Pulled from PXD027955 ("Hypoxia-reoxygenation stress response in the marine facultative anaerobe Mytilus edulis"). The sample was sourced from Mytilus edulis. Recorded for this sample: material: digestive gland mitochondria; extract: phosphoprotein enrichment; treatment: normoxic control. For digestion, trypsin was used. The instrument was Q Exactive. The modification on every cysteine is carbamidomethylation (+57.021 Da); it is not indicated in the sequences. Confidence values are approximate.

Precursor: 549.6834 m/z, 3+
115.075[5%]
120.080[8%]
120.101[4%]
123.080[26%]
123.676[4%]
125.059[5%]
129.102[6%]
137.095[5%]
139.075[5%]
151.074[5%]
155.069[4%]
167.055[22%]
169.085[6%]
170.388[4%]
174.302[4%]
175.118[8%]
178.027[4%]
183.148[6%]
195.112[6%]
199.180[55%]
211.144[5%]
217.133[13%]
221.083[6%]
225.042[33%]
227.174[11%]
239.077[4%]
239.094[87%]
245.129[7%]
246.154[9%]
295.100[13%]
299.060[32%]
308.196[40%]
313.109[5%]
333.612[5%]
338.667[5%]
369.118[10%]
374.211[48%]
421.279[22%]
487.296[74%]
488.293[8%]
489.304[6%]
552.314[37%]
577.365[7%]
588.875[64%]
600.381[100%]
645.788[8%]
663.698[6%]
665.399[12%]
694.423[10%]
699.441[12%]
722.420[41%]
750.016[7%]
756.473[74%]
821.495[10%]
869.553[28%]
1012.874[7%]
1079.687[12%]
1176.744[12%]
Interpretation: LIPFPPLLGVILQAR (prob. 99%)
Elemental formula: C81H135N19O17
Calculated monoisotopic mass: 1646.0283 Da
Share of listed intensity explained: 62%
Backbone bonds with an ion: 12 of 14
Source protein: Uncharacterized protein (MEDL_68361, A0A8S3VGG7)
Position in protein: 328-342
Observed mass: 1646.028 Da
Order taken from the database: P3-F4
Peaks accounted for:
115.075[5%] "unassigned"
120.080[8%] "Imm-F"
120.101[4%] "unassigned"
123.080[26%] "unassigned"
123.676[4%] "unassigned"
125.059[5%] "unassigned"
129.102[6%] "unassigned"
137.095[5%] "unassigned"
139.075[5%] "unassigned"
151.074[5%] "unassigned"
155.069[4%] "unassigned"
167.055[22%] "unassigned"
169.085[6%] "unassigned"
170.388[4%] "unassigned"
174.302[4%] "unassigned"
175.118[8%] "y1"
178.027[4%] "unassigned"
183.148[6%] "internal IP-CO"
195.112[6%] "internal PP"
199.180[55%] "a2"
211.144[5%] "internal IP"
217.133[13%] "internal PF-CO"
221.083[6%] "unassigned"
225.042[33%] "unassigned"
227.174[11%] "b2"
239.077[4%] "unassigned"
239.094[87%] "unassigned"
245.129[7%] "internal PF"
246.154[9%] "y2"
295.100[13%] "unassigned"
299.060[32%] "unassigned"
308.196[40%] "internal PPL"
313.109[5%] "unassigned"
333.612[5%] "unassigned"
338.667[5%] "unassigned"
369.118[10%] "unassigned"
374.211[48%] "y3"
421.279[22%] "internal PPLL"
487.296[74%] "y4"
488.293[8%] "unassigned"
489.304[6%] "unassigned"
552.314[37%] "internal PFPPL"
577.365[7%] "internal PPLLGV"
588.875[64%] "y11(2+)"
600.381[100%] "y5"
645.788[8%] "unassigned"
663.698[6%] "unassigned"
665.399[12%] "b6"
694.423[10%] "unassigned"
699.441[12%] "y6"
722.420[41%] "unassigned"
750.016[7%] "unassigned"
756.473[74%] "y7"
821.495[10%] "unassigned"
869.553[28%] "y8"
1012.874[7%] "unassigned"
1079.687[12%] "y10"
1176.744[12%] "y11"